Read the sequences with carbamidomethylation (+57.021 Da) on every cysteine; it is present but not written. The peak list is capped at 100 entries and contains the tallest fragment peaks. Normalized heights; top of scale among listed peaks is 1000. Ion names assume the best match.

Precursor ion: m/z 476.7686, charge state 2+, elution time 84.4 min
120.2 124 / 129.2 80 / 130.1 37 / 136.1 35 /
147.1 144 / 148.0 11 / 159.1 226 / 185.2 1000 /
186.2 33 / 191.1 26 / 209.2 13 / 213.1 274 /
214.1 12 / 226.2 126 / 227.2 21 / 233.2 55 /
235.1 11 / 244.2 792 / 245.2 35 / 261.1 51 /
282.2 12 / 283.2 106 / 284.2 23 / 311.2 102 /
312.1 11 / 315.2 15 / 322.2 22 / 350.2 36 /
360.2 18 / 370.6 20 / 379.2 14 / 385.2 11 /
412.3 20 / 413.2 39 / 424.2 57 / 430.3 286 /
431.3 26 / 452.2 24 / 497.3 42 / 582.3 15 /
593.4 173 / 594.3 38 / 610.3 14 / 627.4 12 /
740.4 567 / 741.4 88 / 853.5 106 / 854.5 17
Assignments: 147.1 y1+ +K; 244.2 y2+ +P; 430.3 y3+ +W; 593.4 y4+ +Y; 740.4 y5+ +F; 370.6 y5++; 853.5 y6+ +L; 213.1 b2+ +VL; 129.2 y1-H2O+; 226.2 y2-H2O+; 412.3 y3-H2O+; 413.2 y3-NH3+; 185.2 a2+; 120.2 F immonium; 136.1 Y immonium; 159.1 W immonium; 431.3 y3+ M+1; 594.3 y4+ M+1; 741.4 y5+ M+1; 854.5 y6+ M+1
Sequence: VLFYWPK
ID confidence: 99%
Modifications: none; Elemental formula: C51H69N9O9; Precursor error: +0.9 ppm; Explained intensity: 83%; Bonds covered: 6 of 6; Order not shown by the fragments: none

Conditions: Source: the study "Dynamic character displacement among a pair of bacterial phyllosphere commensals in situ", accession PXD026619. The study covers Rhizobium sp. Leaf68 and Sphingomonas sp. Leaf257. The digest was prepared with trypsin. Instrument used: Orbitrap Fusion. Fragmentation used: HCD. Fragment masses are of low resolution, good to about 0.5 m/z.